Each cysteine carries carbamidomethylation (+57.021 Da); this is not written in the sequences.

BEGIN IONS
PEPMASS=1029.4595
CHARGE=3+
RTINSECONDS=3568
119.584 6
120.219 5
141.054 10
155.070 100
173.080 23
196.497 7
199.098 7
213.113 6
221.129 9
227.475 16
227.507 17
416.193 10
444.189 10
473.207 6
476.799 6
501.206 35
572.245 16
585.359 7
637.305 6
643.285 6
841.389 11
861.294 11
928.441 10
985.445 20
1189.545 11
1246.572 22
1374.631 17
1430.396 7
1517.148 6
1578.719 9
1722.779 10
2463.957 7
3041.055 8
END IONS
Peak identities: -
Plausible peptides: unidentified
Measured neutral mass: 3085.357 Da

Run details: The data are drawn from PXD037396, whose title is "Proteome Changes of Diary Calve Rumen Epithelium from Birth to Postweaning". The analysed material came from Bos taurus. Sample conditions: strain: Holstein; material: rumen epithelium. Protease for the digest: trypsin. Acquisition details: instrument Q Exactive HF, fragmentation HCD.